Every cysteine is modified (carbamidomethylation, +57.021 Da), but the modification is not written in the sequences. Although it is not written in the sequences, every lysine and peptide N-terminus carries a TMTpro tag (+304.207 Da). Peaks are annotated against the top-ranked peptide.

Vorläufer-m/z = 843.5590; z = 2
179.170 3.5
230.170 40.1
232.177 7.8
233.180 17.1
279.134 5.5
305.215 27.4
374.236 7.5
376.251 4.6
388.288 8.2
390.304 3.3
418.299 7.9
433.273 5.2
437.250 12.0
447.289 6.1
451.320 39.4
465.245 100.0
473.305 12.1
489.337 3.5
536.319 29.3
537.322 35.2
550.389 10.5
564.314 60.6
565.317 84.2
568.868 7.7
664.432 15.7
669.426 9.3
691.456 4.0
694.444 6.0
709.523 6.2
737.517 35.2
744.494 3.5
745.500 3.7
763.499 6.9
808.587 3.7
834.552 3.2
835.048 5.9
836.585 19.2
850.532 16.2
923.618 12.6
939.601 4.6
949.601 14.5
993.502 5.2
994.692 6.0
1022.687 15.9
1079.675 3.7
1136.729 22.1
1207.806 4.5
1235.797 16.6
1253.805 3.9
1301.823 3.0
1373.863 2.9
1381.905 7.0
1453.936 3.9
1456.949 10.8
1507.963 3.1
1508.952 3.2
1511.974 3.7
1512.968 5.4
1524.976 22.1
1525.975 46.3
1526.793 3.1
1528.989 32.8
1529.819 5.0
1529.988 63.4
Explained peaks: y1 451.320, y2 550.389, y3 664.432, y4 763.499, y5 850.532, y6 949.601, b1 737.517, b2 836.585, b3 923.618, b4 1022.687, b5 1136.729, b5(2+) 568.868, b6 1235.797, a1 709.523, a2 808.587, a4 994.692, a6 1207.806, p-H2O(2+) 834.552, p-NH3(2+) 835.048, cleaved tag 305.215
Peptide: KVSVNVK, 0.99
Precursor error: +0.8 ppm
Measured neutral mass: 1685.103 Da

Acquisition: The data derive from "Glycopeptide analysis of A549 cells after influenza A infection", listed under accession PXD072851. Recorded for this sample: organism: Homo sapiens; influenza A virus; strain: A549; material: cells; fraction: F14. Protease used: trypsin. Spectra were acquired by HCD fragmentation.